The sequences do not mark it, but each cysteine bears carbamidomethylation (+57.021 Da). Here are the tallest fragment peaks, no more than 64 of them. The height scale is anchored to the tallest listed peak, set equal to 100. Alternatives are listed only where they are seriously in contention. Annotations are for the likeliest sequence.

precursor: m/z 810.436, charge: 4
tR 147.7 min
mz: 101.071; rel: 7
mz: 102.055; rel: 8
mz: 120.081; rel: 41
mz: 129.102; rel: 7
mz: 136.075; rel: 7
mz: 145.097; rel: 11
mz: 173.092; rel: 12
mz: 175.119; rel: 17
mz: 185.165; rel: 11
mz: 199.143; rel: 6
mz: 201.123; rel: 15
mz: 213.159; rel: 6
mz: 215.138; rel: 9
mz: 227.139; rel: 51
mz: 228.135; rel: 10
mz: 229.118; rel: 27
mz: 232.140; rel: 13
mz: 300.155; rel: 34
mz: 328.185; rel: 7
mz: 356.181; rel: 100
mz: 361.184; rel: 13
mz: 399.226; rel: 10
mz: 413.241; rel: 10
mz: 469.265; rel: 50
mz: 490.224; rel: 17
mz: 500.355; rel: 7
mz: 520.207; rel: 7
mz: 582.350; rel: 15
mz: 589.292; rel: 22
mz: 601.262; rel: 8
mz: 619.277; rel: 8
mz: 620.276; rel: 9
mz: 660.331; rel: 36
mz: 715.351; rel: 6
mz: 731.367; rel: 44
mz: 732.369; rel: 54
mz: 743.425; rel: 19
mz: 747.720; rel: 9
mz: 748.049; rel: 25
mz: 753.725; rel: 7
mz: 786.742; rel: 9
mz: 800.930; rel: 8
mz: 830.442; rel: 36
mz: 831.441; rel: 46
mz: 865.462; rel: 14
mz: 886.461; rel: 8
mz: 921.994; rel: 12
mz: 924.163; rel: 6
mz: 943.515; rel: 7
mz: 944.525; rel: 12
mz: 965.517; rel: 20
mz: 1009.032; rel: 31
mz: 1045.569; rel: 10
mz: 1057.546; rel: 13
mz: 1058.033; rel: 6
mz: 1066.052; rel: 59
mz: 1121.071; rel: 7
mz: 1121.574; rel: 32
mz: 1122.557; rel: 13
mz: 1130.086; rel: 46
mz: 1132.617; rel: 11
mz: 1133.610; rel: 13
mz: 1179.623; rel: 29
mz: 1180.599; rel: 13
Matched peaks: 175.119 [y(1)] | 500.355 [y(4)] | 743.425 [y(12)^2+] | 800.930 [y(13)^2+] | 865.462 [y(14)^2+] | 921.994 [y(15)^2+] | 965.517 [y(16)^2+] | 1009.032 [y(17)^2+] | 1066.052 [y(18)^2+] | 1130.086 [y(19)^2+] | 753.725 [y(19)^3+] | 1179.623 [y(20)^2+] | 786.742 [y(20)^3+] | 886.461 [y(23)^3+] | 924.163 [y(24)^3+] | 227.139 [b(2)] | 356.181 [b(3)] | 469.265 [b(4)] | 582.350 [b(5)] | 1057.546 [y(18)-17^2+] | 1121.071 [y(19)-18^2+] | 1121.574 [y(19)-17^2+] | 199.143 [a(2)] | 328.185 [a(3)] | 185.165 [IV-28 internal] | 201.123 [SL internal] | 213.159 [IV internal] | 228.135 [VQ internal] | 229.118 [VE internal] | 300.155 [LAD internal] | 399.226 [ADIV internal] | 413.241 [LLAD internal] | 101.071 [Imm-Q] | 102.055 [Imm-E]
Proposed sequence: [Formyl]-VVELLADIVQNSSLEDSQIEKERDVILR, probable, 85%
Modified residues: formylation on the N-terminus; Molecular formula: C139H236N38O50; Backbone bonds with an ion: 15 of 27; Protein match: Cytochrome b-c1 complex subunit 1, mitochondrial (Uqcrc1, Q9CZ13); Protein positions: 143-170; Neutral mass: 3237.715 Da; Stretches of unproven order: V1-V2, A6-I8, S17-D24, V25-L27

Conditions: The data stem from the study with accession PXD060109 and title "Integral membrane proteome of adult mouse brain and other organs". Species: Mus musculus. Conditions of this sample: genotype: wild type; material: skeletal muscle; extract: integral membrane fraction (carbonate-extracted); time: adult. The digestion used trypsin.